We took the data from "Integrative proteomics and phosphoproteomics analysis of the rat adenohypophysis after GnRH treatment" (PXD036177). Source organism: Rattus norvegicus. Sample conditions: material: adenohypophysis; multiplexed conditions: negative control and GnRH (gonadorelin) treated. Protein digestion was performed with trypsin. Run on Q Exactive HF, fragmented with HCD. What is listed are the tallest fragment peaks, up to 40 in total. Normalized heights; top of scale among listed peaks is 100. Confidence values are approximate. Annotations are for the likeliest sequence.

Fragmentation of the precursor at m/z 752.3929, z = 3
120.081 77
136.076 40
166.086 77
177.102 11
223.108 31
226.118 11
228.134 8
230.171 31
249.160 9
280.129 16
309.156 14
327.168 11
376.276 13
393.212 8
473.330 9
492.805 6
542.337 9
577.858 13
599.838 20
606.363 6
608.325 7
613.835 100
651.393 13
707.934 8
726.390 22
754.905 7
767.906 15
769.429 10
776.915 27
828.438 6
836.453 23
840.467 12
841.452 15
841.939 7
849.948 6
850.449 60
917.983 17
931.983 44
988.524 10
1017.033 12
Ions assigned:
y1	166.09
y2	223.11
y3	280.13
y4	393.21
b3	608.33
b6(2+)	613.84
b8(2+)	726.39
b9(2+)	776.92
b10(2+)	850.45
b11(2+)	931.98
b12(2+)	988.52
b13(2+)	1017.03
b9-H2O(2+)	767.91
b10-NH3(2+)	841.94
int. PQ	226.12
int. LGG	228.13
int. PQT-H2O	309.16
int. PQT	327.17
imm(F)	120.08
imm(Y)	136.08
intact tag	230.17
Proposed peptide: (+229.16)-TNYC(+57.02)TK(+229.16)PQTFYLGGF (99%)
PTMs: a TMT 6/10/11-plex tag on the N-terminus, carbamidomethylation on C4 and a TMT 6/10/11-plex tag on K6 | Explained intensity: 75% | Cleavages seen: 9 of 14 | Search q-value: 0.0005 | Organism: Rattus norvegicus | Observed mass: 2254.157 Da | Termini: one end was not made by the enzyme | Order not shown by the fragments: T1-Y3, C4-K6, P7-Q8